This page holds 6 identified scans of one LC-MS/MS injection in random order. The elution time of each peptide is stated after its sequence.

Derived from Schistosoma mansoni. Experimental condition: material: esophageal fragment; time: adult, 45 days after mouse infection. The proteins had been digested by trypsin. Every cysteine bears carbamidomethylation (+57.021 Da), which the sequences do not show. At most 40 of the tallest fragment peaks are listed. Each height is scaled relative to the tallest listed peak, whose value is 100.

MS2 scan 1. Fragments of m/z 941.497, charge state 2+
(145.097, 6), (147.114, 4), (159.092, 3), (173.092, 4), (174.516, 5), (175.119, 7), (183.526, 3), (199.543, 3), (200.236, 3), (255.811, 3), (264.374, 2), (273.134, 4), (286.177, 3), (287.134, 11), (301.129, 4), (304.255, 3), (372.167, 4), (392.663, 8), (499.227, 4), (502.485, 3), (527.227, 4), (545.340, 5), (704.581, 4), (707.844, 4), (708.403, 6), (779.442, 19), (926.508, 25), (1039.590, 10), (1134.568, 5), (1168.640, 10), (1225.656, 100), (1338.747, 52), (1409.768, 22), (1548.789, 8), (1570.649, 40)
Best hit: TANWALGELFAYGSLLR
P(correct): 99%
Annotation:
a2 145.097
immonium W 159.092
b2 173.092
y1 175.119
int(NW-CO) 273.134
b3 287.134
int(NW) 301.129
int(ANW) 372.167
b5-NH3 527.227
y5 545.340
y6 708.403
y7 779.442
y8 926.508
y9 1039.590
y10 1168.640
y11 1225.656
y12 1338.747
y13 1409.768
RT (min): 86.3

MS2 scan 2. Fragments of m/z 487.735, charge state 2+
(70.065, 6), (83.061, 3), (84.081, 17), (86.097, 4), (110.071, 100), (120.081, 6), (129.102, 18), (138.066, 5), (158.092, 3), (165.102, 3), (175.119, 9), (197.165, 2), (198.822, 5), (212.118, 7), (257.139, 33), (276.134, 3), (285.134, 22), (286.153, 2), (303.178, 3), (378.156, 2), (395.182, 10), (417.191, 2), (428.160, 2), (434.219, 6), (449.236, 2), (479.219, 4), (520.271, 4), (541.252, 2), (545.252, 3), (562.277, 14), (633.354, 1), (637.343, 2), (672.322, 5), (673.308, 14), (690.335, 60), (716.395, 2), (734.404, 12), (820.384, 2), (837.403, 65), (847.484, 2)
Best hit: HFQQMGAR
P(correct): 99%
Annotation:
immonium H 110.071
immonium F 120.081
y1-NH3 158.092
y1 175.119
a2 257.139
int(FQ) 276.134
b2 285.134
y3-NH3 286.153
y3 303.178
b3-H2O 395.182
y4-NH3 417.191
y4 434.219
prec-NH3(2+) 479.219
b4 541.252
y5-NH3 545.252
y5 562.277
y6-NH3 673.308
y6 690.335
y7-NH3 820.384
y7 837.403
Looks chimeric with: KITIATNSK (2+, m/z 488.30): y4 449.236, y5 520.271, y6 633.354, y7 734.404, y8 847.484
RT (min): 19.7

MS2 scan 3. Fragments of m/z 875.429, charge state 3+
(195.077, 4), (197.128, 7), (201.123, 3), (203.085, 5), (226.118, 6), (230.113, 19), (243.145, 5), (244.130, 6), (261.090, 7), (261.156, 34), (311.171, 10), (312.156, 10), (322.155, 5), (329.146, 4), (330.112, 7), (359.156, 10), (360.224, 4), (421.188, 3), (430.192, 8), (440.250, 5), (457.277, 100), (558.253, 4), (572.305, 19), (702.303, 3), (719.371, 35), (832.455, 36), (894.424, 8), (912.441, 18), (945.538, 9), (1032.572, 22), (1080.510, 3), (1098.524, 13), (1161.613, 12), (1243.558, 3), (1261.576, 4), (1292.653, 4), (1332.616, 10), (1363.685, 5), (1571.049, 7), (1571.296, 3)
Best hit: TQEAQSGPLWYAMESLIFDPVNK
P(correct): 99%
Annotation:
int(PV) 197.128
int(SL) 201.123
int(AM) 203.085
b2 230.113
y2-H2O 243.145
y2-NH3 244.130
int(ME) 261.090
y2 261.156
int(PVN) 311.171
int(DPV) 312.156
int(QEA) 329.146
b3 359.156
y3 360.224
int(WYA) 421.188
b4 430.192
y4-NH3 440.250
y4 457.277
b5 558.253
y5 572.305
b7 702.303
y6 719.371
y7 832.455
b9-H2O 894.424
b9 912.441
y8 945.538
y9 1032.572
b10-H2O 1080.510
b10 1098.524
y10 1161.613
b11 1261.576
y11 1292.653
b12 1332.616
y12 1363.685
RT (min): 91.3

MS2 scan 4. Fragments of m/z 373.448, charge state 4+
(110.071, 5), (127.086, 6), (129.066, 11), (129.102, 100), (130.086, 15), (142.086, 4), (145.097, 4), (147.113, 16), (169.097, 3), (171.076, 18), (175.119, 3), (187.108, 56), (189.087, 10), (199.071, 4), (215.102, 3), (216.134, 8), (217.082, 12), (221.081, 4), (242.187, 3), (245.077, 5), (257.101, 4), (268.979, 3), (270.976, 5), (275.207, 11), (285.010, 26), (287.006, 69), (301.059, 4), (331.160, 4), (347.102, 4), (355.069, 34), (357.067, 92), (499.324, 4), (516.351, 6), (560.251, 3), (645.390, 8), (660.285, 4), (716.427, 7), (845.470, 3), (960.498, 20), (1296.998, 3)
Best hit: TDVSKDEAEQIKK
P(correct): 99%
Annotation:
y1-H2O 129.102
y1-NH3 130.086
y1 147.113
a2 189.087
b2-H2O 199.071
b2 217.082
y2 275.207
y4-NH3 499.324
y4 516.351
y5 645.390
y6 716.427
y7 845.470
y8 960.498
RT (min): 19.3

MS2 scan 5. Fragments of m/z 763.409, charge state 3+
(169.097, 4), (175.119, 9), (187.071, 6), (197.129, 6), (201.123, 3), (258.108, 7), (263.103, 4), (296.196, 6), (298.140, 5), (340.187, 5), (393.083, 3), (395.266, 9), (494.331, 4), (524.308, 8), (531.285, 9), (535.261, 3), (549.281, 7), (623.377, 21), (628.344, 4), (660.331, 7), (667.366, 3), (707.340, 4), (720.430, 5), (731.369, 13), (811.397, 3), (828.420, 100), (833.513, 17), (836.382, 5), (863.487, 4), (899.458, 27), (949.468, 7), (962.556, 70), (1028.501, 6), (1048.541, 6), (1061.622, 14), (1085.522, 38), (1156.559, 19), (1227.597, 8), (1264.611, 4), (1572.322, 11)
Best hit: VPVVVEPIEVAAGEAPAELNER
P(correct): 99%
Annotation:
int(AP) 169.097
y1 175.119
int(GE) 187.071
b2 197.129
int(AGE) 258.108
b3 296.196
int(EAP) 298.140
int(EPI) 340.187
b4 395.266
b5 494.331
int(PVVVE) 524.308
y4 531.285
b6 623.377
y5 660.331
b7 720.430
y6 731.369
y7-NH3 811.397
y7 828.420
b8 833.513
y8 899.458
b9 962.556
y9 1028.501
b10 1061.622
y10 1085.522
y11 1156.559
y12 1227.597
RT (min): 64.8

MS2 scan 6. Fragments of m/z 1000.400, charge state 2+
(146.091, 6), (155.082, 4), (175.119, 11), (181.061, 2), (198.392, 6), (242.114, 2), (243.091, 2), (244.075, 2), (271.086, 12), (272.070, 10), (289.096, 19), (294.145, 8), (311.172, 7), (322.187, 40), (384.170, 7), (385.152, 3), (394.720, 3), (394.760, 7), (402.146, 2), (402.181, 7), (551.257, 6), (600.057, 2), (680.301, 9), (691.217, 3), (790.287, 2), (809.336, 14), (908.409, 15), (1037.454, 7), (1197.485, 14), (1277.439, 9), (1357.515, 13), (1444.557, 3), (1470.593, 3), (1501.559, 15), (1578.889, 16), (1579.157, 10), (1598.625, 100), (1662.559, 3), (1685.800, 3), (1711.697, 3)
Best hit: QCLPGSCCEVEENDFR
P(correct): 99%
Annotation:
int(PG) 155.082
y1 175.119
int(PGS) 242.114
b2-H2O 271.086
b2-NH3 272.070
b2 289.096
y2 322.187
b3-H2O 384.170
b3-NH3 385.152
int(PGSC) 402.146
b3 402.181
y4 551.257
y5 680.301
int(PGSCCE) 691.217
y6 809.336
y7 908.409
y8 1037.454
y9 1197.485
y10 1357.515
y11 1444.557
y12 1501.559
y13 1598.625
y14 1711.697
RT (min): 42.4